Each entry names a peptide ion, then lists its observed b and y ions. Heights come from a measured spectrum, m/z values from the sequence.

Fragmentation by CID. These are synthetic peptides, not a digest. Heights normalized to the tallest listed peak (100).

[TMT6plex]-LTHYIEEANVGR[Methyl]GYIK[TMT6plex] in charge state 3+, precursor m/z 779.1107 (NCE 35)
343.2543 [31] [b1]
372.7157 [4] [b4^2]
376.2757 [16] [y1]
429.2578 [2] [b5^2]
440.2843 [1] [y5^2]
444.3019 [15] [b2]
468.7950 [4] [y6^2]
489.3598 [12] [y2]
493.7791 [7] [b6^2]
518.3292 [2] [y7^2]
558.3004 [9] [b7^2]
575.3507 [2] [y8^2]
581.3608 [20] [b3]
593.8189 [16] [b8^2]
610.8693 [62] [y9^2]
650.8404 [11] [b9^2]
652.4232 [10] [y3]
675.3906 [32] [y10^2]
700.3746 [14] [b10^2]
709.4446 [36] [y4]
728.8853 [9] [b11^2]
739.9119 [11] [y11^2]
744.4242 [20] [b4]
796.4539 [31] [y12^2]
813.9437 [6] [b12^2]
842.4544 [2] [b13^2]
857.5082 [15] [b5]
877.9855 [26] [y13^2]
879.5613 [4] [y5]
923.9861 [9] [b14^2]
936.5828 [4] [y6]
946.5150 [46] [y14^2]
980.5281 [15] [b15^2]
986.5508 [18] [b6]
997.0389 [100] [y15^2]
1115.5934 [17] [b7]
1149.6942 [2] [y8]
1186.6306 [4] [b8]
1220.7313 [3] [y9]
1300.6735 [2] [b9]
1349.7739 [2] [y10]
1399.7419 [6] [b10]
1456.7633 [2] [b11]
1478.8164 [1] [y11]
1591.9005 [1] [y12]

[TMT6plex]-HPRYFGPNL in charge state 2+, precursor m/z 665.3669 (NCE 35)
343.1976 [5] [y3]
367.2291 [34] [b1]
392.2268 [1] [b4^2]
400.2191 [4] [y4]
465.7610 [4] [b5^2]
494.2717 [7] [b6^2]
542.7981 [9] [b7^2]
547.2875 [3] [y5]
599.8196 [86] [b8^2]
620.3830 [5] [b3]
710.3508 [3] [y6]
783.4464 [3] [b4]
866.4519 [3] [y7]
930.5147 [5] [b5]
963.5047 [100] [y8]
987.5362 [7] [b6]

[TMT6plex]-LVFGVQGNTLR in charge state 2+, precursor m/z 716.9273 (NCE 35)
288.2030 [3] [y2]
343.2543 [45] [b1]
389.2507 [2] [y3]
442.3227 [46] [b2]
503.2936 [2] [y4]
560.3151 [11] [y5]
589.3911 [26] [b3]
646.4125 [24] [b4]
688.3737 [16] [y6]
745.4810 [29] [b5]
787.4421 [9] [y7]
844.4636 [49] [y8]
873.5396 [25] [b6]
930.5610 [8] [b7]
991.5320 [100] [y9]
1044.6040 [11] [b8]
1090.6003 [84] [y10]
1145.6516 [11] [b9]
1258.7357 [13] [b10]

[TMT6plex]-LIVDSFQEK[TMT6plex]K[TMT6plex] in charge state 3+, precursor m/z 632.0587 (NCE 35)
343.2543 [12] [b1]
367.2704 [14] [y2^2]
376.2757 [5] [y1]
431.7917 [4] [y3^2]
456.3383 [10] [b2]
495.8210 [7] [y4^2]
555.4067 [6] [b3]
569.3552 [3] [y5^2]
612.8713 [100] [y6^2]
670.4337 [49] [b4]
719.9189 [21] [y8^2]
733.5336 [3] [y2]
757.4657 [3] [b5]
759.9503 [7] [b9^2]
776.4610 [17] [y9^2]
862.5762 [6] [y3]
904.5341 [2] [b6]
1032.5928 [1] [b7]
1161.6353 [3] [b8]

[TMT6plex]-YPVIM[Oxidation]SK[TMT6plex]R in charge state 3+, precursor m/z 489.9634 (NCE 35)
393.2336 [67] [b1]
538.3284 [100] [y7^2]
589.3547 [67] [b3]
619.4089 [33] [y3]
647.3857 [67] [b7^2]

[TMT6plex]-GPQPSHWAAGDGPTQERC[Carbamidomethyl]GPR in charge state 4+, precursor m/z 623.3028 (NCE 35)
272.1717 [2] [y2]
323.1661 [2] [y5^2]
386.5208 [1] [y10^3]
417.2270 [19] [b6^2]
489.2238 [2] [y4]
502.2405 [1] [y8^2]
510.2667 [18] [b7^2]
512.3030 [15] [b3]
545.7852 [26] [b8^2]
550.7669 [2] [y9^2]
553.2548 [1] [y15^3]
579.2776 [100] [y10^2]
581.3038 [8] [b9^2]
598.9412 [16] [y16^3]
609.3558 [2] [b4]
636.7911 [2] [y11^2]
645.3250 [2] [y5]
660.3027 [5] [y18^3]
665.3019 [10] [y12^2]
667.3279 [21] [b11^2]
667.9958 [18] [b17^3]
696.3878 [17] [b5]
700.8204 [18] [y13^2]
721.3394 [1] [b18^3]
735.3398 [2] [y20^3]
736.3390 [35] [y14^2]
772.6974 [1] [b20^3]
829.3786 [22] [y15^2]
833.4467 [8] [b6]
897.9081 [6] [y16^2]
923.4395 [1] [b16^2]
989.9505 [2] [y18^2]

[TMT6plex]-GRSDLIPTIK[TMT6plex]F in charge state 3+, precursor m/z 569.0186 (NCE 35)
222.1500 [4] [b2^2]
265.6660 [2] [b3^2]
287.1917 [10] [b1]
323.1795 [100] [b4^2]
379.7216 [41] [b5^2]
417.7680 [27] [y5^2]
436.2636 [67] [b6^2]
474.3100 [2] [y6^2]
484.7899 [10] [b7^2]
523.3442 [23] [y2]
535.3138 [9] [b8^2]
591.8558 [6] [b9^2]
636.4282 [16] [y3]
645.3517 [3] [b4]
737.4759 [11] [y4]
758.4358 [8] [b5]
770.4848 [2] [b10^2]
834.5287 [67] [y5]
871.5199 [27] [b6]
947.6127 [5] [y6]
1060.6968 [17] [y7]
1069.6204 [1] [b8]
1182.7043 [1] [b9]

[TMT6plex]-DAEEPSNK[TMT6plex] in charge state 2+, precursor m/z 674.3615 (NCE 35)
345.1971 [63] [b1]
376.2757 [26] [y1]
402.2267 [37] [y5^2]
416.2343 [32] [b2]
490.3187 [21] [y2]
545.2769 [100] [b3]
577.3507 [32] [y3]
771.3722 [5] [b5]
803.4460 [37] [y5]
932.4886 [16] [y6]
972.4471 [16] [b7]
1003.5258 [42] [y7]